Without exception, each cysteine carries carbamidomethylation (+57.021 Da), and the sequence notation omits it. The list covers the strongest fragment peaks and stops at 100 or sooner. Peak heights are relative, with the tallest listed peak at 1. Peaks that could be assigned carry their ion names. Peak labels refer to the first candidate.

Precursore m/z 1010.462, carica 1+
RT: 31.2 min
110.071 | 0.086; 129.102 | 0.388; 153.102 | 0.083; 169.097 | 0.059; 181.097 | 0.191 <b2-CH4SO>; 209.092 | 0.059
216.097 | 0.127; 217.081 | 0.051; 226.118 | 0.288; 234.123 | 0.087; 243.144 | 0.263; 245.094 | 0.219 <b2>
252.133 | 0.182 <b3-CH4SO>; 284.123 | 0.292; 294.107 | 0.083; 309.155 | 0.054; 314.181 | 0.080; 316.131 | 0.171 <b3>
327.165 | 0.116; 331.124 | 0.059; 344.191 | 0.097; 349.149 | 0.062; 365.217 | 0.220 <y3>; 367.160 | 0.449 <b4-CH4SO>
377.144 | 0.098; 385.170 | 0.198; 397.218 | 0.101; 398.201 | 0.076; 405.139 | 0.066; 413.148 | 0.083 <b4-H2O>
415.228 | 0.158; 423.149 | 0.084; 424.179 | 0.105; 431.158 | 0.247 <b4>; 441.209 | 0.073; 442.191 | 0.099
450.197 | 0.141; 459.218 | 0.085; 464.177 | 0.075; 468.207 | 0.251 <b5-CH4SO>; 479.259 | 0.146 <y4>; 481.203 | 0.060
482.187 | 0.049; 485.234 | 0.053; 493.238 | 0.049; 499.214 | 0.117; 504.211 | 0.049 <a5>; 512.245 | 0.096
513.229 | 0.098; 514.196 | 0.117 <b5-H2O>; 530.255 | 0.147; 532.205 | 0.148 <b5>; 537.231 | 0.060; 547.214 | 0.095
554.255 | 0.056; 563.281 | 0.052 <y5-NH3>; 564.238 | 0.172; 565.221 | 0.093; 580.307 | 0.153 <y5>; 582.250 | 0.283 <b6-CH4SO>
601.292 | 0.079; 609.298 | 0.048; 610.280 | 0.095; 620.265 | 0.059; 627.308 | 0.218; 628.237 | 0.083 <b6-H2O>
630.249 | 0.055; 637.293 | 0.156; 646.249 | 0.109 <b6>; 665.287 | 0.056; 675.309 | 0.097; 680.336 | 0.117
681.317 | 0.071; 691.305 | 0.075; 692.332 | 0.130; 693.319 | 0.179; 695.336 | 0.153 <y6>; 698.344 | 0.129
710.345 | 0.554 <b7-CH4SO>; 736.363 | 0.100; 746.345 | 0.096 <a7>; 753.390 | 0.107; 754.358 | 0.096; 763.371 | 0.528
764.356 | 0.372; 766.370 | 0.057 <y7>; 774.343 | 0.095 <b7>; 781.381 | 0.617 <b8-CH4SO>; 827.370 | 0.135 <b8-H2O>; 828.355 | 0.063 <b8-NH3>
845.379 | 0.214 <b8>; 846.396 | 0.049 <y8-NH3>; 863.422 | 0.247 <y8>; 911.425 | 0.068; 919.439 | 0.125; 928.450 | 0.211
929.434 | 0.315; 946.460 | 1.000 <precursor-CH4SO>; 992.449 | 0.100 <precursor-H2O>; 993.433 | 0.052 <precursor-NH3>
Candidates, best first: {"M[Oxidation]PADTNKAF": 0.99}
Intensity explained: 44%; Cleavages seen: 8 of 8; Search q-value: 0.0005; Protein match: ER membrane protein complex subunit 3 (EMC3, Q9P0I2); Residues: 210-218; Precursor neutral mass: 1009.455 Da

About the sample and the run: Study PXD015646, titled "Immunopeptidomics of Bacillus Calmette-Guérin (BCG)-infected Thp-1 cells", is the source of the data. Experimental condition: organism: Homo sapiens infected with Mycobacterium bovis BCG; strain: THP-1; material: macrophage-like cells (PMA-differentiated); treatment: infection with BCG-GFP; extract: HLA class I-bound peptides (W6/32 immunoprecipitation); fraction: pooled even HPLC fractions. Digestion protocol: none (no protease). Instrument of acquisition: Orbitrap Fusion Lumos.